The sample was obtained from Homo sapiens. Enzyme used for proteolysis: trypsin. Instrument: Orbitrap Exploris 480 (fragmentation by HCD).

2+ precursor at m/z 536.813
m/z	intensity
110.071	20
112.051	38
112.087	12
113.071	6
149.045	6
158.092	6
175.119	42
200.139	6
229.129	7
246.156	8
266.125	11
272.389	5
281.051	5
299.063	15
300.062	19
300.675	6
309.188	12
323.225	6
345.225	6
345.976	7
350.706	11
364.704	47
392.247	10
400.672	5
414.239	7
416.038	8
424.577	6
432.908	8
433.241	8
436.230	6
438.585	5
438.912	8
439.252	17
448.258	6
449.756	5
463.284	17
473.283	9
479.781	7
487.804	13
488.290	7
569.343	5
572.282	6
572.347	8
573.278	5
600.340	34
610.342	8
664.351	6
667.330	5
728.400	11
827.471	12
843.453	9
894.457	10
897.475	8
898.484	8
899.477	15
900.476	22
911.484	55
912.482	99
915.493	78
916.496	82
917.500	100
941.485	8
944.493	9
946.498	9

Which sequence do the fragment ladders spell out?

Taking the precursor at m/z 536.813 with its charge of 2+, we get a neutral mass of 1071.611 Da.

The y series is read from the C-terminus and starts from water plus a proton (19.018):
y1 175.119: +156.101 = R
y2 246.156: +71.037 = A
y3 345.225: +99.069 = V
y4 473.283: +128.058 = Q
y5 610.342: +137.059 = H
Last y ion to MH+: 462.28 = tentatively A + S, or G + T, after taking off the terminal +304.21, order unknown

b ions, from the N-terminus, starting at a proton (1.007):
b1 392.247: +391.240 = S with the terminal +304.21
b2 463.284: +71.037 = A
b3 600.340: +137.056 = H
b4 728.400: +128.060 = Q
b5 827.471: +99.071 = V
MH+ less water exceeds the last b ion by 227.14, corresponding to tentatively A + R, or L/I + N, or Q + V, order unknown

The matched sequence, (tmtpro)-SAHQVAR, has a theoretical mass of 1071.611 Da.

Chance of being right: 99%
Interpreted peaks: 110.071 -> imm(H), 112.087 -> imm(R-NH3), 158.092 -> y1-NH3, 175.119 -> y1, 229.129 -> y2-NH3, 246.156 -> y2, 345.225 -> y3, 364.704 -> b4^2, 392.247 -> b1, 414.239 -> b5^2, 436.230 -> internal AHQV, 449.756 -> b6^2, 463.284 -> b2, 473.283 -> y4, 572.347 -> a3, 600.340 -> b3, 610.342 -> y5, 664.351 -> y6-NH3, 728.400 -> b4, 827.471 -> b5